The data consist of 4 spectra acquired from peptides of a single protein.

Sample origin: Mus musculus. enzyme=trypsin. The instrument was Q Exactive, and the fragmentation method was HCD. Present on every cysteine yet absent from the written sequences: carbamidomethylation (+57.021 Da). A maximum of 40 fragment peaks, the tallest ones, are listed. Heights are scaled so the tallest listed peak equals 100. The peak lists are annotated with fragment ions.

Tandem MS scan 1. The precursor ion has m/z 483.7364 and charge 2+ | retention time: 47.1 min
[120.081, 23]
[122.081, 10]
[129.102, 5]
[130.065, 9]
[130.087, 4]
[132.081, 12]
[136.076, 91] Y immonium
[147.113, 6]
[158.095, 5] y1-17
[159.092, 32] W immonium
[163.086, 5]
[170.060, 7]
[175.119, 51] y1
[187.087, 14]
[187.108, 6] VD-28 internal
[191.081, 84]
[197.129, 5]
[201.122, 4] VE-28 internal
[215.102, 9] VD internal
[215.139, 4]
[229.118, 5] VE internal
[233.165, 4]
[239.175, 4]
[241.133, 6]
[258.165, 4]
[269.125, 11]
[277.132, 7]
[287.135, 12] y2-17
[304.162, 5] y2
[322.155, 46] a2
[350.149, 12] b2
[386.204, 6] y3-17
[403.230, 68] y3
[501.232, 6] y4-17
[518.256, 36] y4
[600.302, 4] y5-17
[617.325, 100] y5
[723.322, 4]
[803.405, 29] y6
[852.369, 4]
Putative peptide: YWVDVER [near certain, 99%]

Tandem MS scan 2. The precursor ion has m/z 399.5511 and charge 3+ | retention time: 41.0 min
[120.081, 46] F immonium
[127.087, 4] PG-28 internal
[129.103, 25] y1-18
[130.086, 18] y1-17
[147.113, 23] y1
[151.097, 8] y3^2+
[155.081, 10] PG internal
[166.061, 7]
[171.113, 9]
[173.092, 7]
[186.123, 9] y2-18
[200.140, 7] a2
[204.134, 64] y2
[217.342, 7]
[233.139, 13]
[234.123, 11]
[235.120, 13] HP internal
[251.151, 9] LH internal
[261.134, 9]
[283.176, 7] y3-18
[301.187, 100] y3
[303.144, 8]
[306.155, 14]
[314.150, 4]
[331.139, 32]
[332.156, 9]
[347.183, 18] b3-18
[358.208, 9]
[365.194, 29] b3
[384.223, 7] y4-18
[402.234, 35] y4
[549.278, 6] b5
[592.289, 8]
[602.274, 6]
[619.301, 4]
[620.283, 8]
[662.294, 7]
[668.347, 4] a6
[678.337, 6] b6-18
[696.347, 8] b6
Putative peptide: NLHPSFVTPGK [near certain, 99%]

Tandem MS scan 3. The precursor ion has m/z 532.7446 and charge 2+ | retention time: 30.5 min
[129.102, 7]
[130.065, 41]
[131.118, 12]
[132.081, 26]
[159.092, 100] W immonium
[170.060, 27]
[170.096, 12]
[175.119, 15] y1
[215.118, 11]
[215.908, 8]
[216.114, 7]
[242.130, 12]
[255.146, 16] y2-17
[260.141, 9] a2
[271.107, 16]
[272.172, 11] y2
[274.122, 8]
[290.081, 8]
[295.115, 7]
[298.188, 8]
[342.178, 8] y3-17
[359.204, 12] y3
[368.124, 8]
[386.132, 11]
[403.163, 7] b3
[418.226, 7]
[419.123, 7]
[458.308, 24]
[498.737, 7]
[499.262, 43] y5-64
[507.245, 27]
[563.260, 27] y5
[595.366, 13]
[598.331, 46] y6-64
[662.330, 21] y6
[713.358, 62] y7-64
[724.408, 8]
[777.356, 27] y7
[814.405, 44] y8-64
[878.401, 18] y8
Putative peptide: WTDVGM(+15.99)SPR [near certain, 99%]

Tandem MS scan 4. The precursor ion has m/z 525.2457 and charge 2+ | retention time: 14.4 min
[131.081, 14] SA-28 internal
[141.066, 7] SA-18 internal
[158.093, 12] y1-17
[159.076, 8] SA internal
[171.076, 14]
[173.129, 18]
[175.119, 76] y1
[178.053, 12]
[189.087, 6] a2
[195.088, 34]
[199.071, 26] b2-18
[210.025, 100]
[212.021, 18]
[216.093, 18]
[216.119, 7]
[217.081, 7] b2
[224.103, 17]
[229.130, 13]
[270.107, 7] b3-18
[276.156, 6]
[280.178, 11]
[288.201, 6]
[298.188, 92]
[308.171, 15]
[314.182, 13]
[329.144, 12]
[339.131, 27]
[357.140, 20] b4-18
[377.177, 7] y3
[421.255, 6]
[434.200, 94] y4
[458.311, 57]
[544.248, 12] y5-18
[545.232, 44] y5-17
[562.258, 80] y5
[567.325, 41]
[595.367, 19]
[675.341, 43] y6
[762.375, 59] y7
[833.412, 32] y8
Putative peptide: ESASLQGSDR [near certain, 99%]

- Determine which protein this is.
  Pro-epidermal growth factor (Egf, P01132).

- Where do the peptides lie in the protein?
  YWVDVER (96-102), NLHPSFVTPGK (290-300), WTDVGMSPR (620-628), ESASLQGSDR (630-639).

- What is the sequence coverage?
  They cover 37 of 1217 residues (3%).